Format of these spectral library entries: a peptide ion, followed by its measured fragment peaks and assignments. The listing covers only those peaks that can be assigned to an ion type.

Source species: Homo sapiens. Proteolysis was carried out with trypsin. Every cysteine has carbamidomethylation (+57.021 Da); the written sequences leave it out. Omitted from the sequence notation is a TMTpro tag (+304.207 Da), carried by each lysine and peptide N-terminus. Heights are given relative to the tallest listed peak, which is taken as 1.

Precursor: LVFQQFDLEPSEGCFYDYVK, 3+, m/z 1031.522
[451.319,1.00] y1, [517.366,0.73] b2, [1182.645,0.56] b7, [792.492,0.53] b4, [418.298,0.51] b1, [664.434,0.40] b3,
[550.387,0.30] y2, [713.451,0.30] y3, [920.552,0.28] b5, [305.214,0.26] tag ion, [828.476,0.25] y4, [991.540,0.23] y5,
[1295.728,0.22] b8, [1424.775,0.18] b9, [390.303,0.15] a1, [1067.618,0.15] b6, [276.134,0.12] int. FQ, [376.184,0.09] int. FDL,
[274.102,0.09] int. SEG
Estimated probability: 99%

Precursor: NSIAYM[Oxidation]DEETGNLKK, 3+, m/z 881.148
[690.409,1.00] b4, [619.373,0.73] b3, [451.319,0.61] y1, [853.473,0.55] b5, [506.289,0.52] b2, [591.378,0.51] a3,
[825.477,0.47] a5, [305.213,0.43] tag ion, [419.257,0.35] b1, [1051.538,0.30] b7-CH4SO, [1167.769,0.27] y5, [883.620,0.23] y2,
[478.293,0.22] a2, [1115.533,0.17] b7, [1180.576,0.16] b8-CH4SO, [391.262,0.14] a1, [488.277,0.13] b2-H2O, [1268.818,0.11] y6,
[634.913,0.11] y6++
Estimated probability: 99%

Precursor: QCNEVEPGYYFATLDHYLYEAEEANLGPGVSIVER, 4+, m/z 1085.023
[913.509,1.00] y9, [1064.499,0.91] b6, [856.487,0.60] y8, [836.388,0.39] b4, [935.456,0.32] b5, [1253.588,0.23] b18++ iso1,
[1026.593,0.21] y10, [603.345,0.21] y5, [175.118,0.19] y1, [1140.635,0.17] y11, [433.273,0.15] b1, [707.346,0.12] b3,
[1253.087,0.10] b18++, [1381.634,0.10] b9, [1218.571,0.08] b8, [759.434,0.08] y7, [318.144,0.08] int. PGY, [895.496,0.06] y9-H2O,
[201.086,0.06] int. EA, [1211.673,0.06] y12, [896.480,0.05] y9-NH3, [1340.710,0.05] y13, [529.240,0.05] int. LDHY, [593.303,0.05] b2,
[808.393,0.05] a4, [304.162,0.04] y2
Estimated probability: 99%